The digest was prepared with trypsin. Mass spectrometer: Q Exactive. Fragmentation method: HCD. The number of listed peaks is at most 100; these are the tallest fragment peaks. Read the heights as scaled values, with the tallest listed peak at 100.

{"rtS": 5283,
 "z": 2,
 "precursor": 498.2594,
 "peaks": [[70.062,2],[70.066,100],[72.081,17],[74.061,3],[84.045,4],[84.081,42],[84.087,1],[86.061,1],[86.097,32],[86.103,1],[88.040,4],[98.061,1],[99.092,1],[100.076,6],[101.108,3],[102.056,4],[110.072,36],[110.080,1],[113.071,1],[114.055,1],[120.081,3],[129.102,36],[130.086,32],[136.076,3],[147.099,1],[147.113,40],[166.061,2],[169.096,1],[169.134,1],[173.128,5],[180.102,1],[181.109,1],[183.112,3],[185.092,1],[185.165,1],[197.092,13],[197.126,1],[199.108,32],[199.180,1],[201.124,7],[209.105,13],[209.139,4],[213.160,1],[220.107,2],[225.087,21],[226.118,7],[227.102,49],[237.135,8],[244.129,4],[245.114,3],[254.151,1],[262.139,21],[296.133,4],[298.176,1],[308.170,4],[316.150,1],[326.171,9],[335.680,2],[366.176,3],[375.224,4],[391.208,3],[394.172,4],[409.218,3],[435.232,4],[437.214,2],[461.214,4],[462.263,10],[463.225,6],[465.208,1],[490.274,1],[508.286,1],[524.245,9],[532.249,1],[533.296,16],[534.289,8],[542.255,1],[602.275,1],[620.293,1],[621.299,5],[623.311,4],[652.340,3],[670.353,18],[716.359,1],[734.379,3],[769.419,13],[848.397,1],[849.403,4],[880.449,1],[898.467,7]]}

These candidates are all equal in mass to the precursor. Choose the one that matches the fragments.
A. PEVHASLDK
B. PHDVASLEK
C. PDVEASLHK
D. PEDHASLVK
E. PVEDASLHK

PEVHASLDK (A).

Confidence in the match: confident, 99%
Interpreted peaks:
Imm-P	70.066
Imm-V	72.081
Imm-E-H2O	84.045
Imm-K-NH3	84.081
Imm-L/I	86.097
Imm-D	88.040
Imm-K	101.108
Imm-E	102.056
Imm-H	110.072
y1-H2O	129.102
y1-NH3	130.086
y1	147.113
SL-CO internal	173.128
HA-CO internal	181.109
SL-H2O internal	183.112
a2	199.108
SL internal	201.124
HA internal	209.105
VH-CO internal	209.139
b2	227.102
VH internal	237.135
y2-H2O	244.129
y2-NH3	245.114
y2	262.139
HAS internal	296.133
a3	298.176
VHA internal	308.170
SLD internal	316.150
b3	326.171
y6^2	335.680
EVH internal	366.176
y3	375.224
HASL internal	409.218
a4	435.232
EVHA internal	437.214
b4	463.225
y5	533.296
b6	621.299
y6-H2O	652.340
y6	670.353
b7	734.379
y7	769.419
b8	849.403
y8-H2O	880.449
y8	898.467